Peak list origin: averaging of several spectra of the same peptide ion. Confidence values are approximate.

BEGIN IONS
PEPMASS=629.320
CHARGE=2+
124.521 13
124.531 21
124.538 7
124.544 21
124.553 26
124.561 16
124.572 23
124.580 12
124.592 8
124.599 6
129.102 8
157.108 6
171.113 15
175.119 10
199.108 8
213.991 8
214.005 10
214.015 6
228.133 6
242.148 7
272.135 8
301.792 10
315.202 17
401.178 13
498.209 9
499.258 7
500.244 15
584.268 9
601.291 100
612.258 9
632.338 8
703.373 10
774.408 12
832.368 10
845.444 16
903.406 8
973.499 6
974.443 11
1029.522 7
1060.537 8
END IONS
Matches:
1. IGIAAGESEDPAK, probability 90%
Elemental formula: C53H88N14O21 | Calculated mass: 1256.6248 Da | Cleavages seen: 5 of 12 | Source protein: Lysine-specific permease LysP (lysP, P25737) | Location: 224-236 | Residues the ladder does not order: I1-G2, G6-D10, P11-K13
Labelled peaks: [(129.102, "y1-H2O"), (171.113, "b2"), (315.202, "y3"), (832.368, "y8"), (903.406, "y9"), (974.443, "y10")]

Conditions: The sample is from Escherichia coli. Ions fragmented via HCD.